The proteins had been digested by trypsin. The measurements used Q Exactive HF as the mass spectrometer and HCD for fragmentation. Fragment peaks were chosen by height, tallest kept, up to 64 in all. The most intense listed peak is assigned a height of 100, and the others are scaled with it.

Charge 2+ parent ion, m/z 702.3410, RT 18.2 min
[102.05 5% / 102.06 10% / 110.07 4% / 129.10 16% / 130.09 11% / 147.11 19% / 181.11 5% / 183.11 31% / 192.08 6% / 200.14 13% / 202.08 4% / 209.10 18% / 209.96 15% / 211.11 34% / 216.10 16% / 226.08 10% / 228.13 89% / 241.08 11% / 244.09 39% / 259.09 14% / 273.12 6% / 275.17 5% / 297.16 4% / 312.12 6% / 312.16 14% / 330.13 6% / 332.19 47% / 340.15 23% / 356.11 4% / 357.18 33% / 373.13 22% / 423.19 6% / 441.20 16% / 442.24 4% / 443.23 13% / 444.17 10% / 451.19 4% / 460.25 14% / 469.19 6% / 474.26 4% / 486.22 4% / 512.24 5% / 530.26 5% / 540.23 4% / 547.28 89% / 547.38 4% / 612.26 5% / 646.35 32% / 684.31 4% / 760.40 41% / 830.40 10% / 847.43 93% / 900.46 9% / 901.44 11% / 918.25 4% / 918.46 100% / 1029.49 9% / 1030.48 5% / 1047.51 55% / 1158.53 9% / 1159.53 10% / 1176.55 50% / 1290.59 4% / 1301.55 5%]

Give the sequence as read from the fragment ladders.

The 2+ precursor at m/z 702.3410 corresponds to a neutral mass of 1402.667 Da.

With water plus a proton (19.018) as the starting point, the y ladder from the C-terminus reads:
y1 147.11: +128.09 = K
y2 275.17: +128.06 = Q
y3 332.19: +57.02 = G
y4 460.25: +128.06 = Q
y5 547.28: +87.03 = S
y6 646.35: +99.07 = V
y7 760.40: +114.05 = N
y8 847.43: +87.03 = S
y9 918.46: +71.03 = A
y10 1047.51: +129.05 = E
y11 1176.55: +129.04 = E
y12 1290.59: +114.04 = N
Last y ion to whole peptide (MH+): 113.08 = L/I

b series, read from the N-terminus, starting from a proton (1.007):
b2 228.13: +227.12 = a gap consistent with A + R, or L/I + N, or Q + V
b3 357.18: +129.05 = E
b4 486.22: +129.04 = E

The peptide that matches is LNEEASNVSQGQK, with a calculated mass of 1402.669 Da. Telling L from I takes more than these masses.

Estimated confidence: high
Assigned peaks:
m/z 102.06: imm(E)
m/z 129.10: y1-H2O
m/z 130.09: y1-NH3
m/z 147.11: y1
m/z 200.14: a2
m/z 202.08: SN internal
m/z 211.11: b2-NH3
m/z 216.10: SQ internal
m/z 226.08: NE-H2O internal
m/z 228.13: b2
m/z 241.08: EE-H2O internal
m/z 244.09: NE internal
m/z 259.09: EE internal
m/z 273.12: ASN internal
m/z 275.17: y2
m/z 312.12: EEA-H2O internal
m/z 330.13: EEA internal
m/z 332.19: y3
m/z 340.15: b3-NH3
m/z 357.18: b3
m/z 373.13: NEE internal
m/z 442.24: y4-H2O
m/z 443.23: y4-NH3
m/z 444.17: NEEA internal
m/z 460.25: y4
m/z 469.19: b4-NH3
m/z 486.22: b4
m/z 530.26: y5-NH3
m/z 540.23: b5-NH3
m/z 547.28: y5
m/z 646.35: y6
m/z 760.40: y7
m/z 830.40: y8-NH3
m/z 847.43: y8
m/z 900.46: y9-H2O
m/z 901.44: y9-NH3
m/z 918.46: y9
m/z 1029.49: y10-H2O
m/z 1030.48: y10-NH3
m/z 1047.51: y10
m/z 1158.53: y11-H2O
m/z 1159.53: y11-H2O isotope
m/z 1176.55: y11
m/z 1290.59: y12